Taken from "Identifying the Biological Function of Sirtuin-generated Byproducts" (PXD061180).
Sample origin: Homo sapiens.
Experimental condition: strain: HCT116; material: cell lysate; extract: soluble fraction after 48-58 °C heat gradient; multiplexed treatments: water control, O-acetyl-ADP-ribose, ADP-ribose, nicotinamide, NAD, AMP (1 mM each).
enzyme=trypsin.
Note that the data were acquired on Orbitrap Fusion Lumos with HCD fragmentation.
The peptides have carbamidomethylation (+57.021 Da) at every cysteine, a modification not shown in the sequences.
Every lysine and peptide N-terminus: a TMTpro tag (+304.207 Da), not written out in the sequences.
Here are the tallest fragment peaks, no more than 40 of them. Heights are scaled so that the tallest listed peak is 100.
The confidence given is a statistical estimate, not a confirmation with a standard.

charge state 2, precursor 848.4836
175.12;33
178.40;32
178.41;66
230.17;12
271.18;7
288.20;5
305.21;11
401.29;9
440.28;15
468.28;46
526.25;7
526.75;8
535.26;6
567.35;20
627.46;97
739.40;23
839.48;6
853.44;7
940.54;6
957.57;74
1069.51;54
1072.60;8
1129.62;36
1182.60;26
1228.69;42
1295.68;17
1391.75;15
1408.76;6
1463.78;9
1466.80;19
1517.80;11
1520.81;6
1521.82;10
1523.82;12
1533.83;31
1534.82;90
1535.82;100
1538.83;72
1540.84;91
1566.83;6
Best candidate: YVGDNTDLIILR, high
Mods: only the fixed ones; Monoisotopic mass: 1694.9528 Da; Precursor mass error: -0.1 ppm; Share of listed intensity explained: 48%; Backbone bonds with an ion: 10 of 11; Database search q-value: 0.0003; Neutral mass: 1694.953 Da; Specificity: one end was not made by the enzyme; Order not shown by the fragments: T6-D7
What each peak is: y1 +R at 175.12, y2 +L at 288.20, y3 +I at 401.29, y5 +LI at 627.46, y8 +NTD at 957.57, y9 +D at 1072.60, y10 +G at 1129.62, y11 +V at 1228.69, b1 +Y at 468.28, b2 +V at 567.35, b4 +GD at 739.40, b5 +N at 853.44, b7 +TD at 1069.51, b8 +L at 1182.60, b9 +I at 1295.68, b10 +I at 1408.76, y2-NH3 at 271.18, y8-NH3 at 940.54, a1 at 440.28, precursor-H2O(2+) at 839.48, intact tag at 305.21